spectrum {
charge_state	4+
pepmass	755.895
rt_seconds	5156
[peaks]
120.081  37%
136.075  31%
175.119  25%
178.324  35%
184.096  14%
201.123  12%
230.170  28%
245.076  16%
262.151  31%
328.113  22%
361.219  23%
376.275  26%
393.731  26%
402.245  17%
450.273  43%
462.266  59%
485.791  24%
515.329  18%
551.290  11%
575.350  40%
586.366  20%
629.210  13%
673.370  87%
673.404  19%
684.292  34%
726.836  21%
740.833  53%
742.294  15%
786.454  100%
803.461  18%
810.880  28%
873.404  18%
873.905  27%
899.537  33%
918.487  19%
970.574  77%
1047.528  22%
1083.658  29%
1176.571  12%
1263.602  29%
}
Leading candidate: (+229.16)-SLQDIIAILGM(+15.99)DELSEEDK(+100.02)LTVSR
P(correct): 90%
Calculated mass: 3019.5474 Da
Protein match: ATP synthase F(1) complex catalytic subunit beta, mitochondrial (Atp5f1b, P56480)
Taxon: Mus musculus
What each peak is: b5 = 786.454, b4 = 673.370, b7 = 970.574, y4 = 462.266, y5 = 575.350, b6 = 899.537, y2 = 262.151, b8 = 1083.658, y10 = 1263.602, y13²⁺ = 810.880, whole tag = 230.170, y1 = 175.119, y3 = 361.219, y8 = 1047.528, y7 = 918.487, y6 = 803.461, DE internal = 245.076, y9 = 1176.571, LS internal = 201.123

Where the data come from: The sample material stems from Mus musculus. Conditions of this sample: strain: C57BL/6J; material: quadriceps muscle; extract: TiO2 phosphopeptide enrichment (acetyl-lysine flow-through); sex: male; mixed groups: young, aged, aged + Corylin, pooled reference. The proteins had been digested by trypsin. MS instrument: Orbitrap Fusion Lumos.